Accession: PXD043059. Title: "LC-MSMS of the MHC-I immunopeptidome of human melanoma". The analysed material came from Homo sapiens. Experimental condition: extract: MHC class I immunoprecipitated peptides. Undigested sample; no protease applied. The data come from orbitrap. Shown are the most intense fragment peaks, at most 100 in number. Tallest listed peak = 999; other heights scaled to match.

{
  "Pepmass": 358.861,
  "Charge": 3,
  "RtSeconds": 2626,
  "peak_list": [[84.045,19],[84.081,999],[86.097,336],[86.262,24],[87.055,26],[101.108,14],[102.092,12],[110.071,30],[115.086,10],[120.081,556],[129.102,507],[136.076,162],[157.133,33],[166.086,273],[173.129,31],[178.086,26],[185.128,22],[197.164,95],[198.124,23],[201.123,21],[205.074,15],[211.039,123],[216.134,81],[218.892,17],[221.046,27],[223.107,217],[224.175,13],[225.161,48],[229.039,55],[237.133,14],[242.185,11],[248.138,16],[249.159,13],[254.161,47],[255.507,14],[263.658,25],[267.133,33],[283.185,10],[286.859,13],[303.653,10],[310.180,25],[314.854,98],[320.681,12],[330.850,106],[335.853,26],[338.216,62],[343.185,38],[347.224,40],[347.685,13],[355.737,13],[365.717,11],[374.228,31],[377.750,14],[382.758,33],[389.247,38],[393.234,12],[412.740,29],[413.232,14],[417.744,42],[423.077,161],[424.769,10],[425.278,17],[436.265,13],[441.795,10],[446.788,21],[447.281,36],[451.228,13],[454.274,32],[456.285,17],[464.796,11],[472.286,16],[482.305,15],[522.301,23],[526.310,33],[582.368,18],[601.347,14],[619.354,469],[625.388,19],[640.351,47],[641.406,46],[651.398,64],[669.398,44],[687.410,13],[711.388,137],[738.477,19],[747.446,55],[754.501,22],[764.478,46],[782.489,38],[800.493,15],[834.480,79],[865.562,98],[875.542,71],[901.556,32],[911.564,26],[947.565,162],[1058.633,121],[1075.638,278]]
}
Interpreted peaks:
y(3)	389.25
y(4)	526.31
y(4)++	263.66
y(5)	640.35
y(5)++	320.68
y(6)	711.39
y(7)++	412.74
y(6)-NH3++	347.69
a(2)	223.11
Imm-L/I	86.10
Imm-N	87.06
Imm-H	110.07
Imm-Y	136.08
Leading candidate: SYLANHTRI
Confidence in the match: 0.98
Calculated mass: 1073.5618 Da
Intensity explained: 16%
Cleavages seen: 5 of 8
Another precursor seems to contribute: KLSKPRVTF, 3+, precursor 359.23. Ions: y(1) 166.09, b(2) 242.19, y(2) 267.13, y(4) 522.30, y(5) 619.35, y(6) 747.45, y(7) 834.48, y(8) 947.57